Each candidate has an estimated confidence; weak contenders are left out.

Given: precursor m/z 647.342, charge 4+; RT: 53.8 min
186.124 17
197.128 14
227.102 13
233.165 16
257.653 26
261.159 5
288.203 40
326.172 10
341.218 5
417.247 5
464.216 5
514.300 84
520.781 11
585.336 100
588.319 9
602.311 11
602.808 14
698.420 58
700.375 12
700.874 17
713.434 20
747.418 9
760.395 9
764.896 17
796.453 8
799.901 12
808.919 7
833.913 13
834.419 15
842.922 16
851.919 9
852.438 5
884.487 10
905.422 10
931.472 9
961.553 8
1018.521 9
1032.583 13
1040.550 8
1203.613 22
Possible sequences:
1. [+57.0215]-KIETFLNHYPVESSWIAPELR [40%]
2. K[+57.0215]IETFLNHYPVESSWIAPELR [40%]
Source protein: ATP-dependent RNA helicase DHX30 (DHX30, Q7L2E3) | Protein positions: 357-377 | Species: Homo sapiens
Annotated peaks (top candidate):
186.124,b1
197.128,PV internal
227.102,PE internal
233.165,FL-CO internal
257.653,y4++
261.159,FL internal
288.203,y2
326.172,PVE internal
417.247,y3
514.300,y4
520.781,b8++
585.336,y5
602.311,b9++
602.808,b9++ isotope
698.420,y6
700.375,b11++
700.874,b11++ isotope
764.896,b12++
799.901,b13-NH3++
833.913,y14-NH3++
834.419,y14-NH3++ isotope
842.922,b14-H2O++
851.919,b14++
884.487,y7
1040.550,b8
1203.613,b9

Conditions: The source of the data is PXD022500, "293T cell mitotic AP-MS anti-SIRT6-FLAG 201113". The specimen is from Homo sapiens. The sample: strain: HEK293T; material: cells; treatment: paclitaxel (mitotic arrest); time: mitosis; medium: DMEM with 10% fetal bovine serum; extract: anti-FLAG immunoprecipitation, in-gel digest. Digested with trypsin. Mass spectrometer: Q Exactive HF. Fragmentation method: HCD.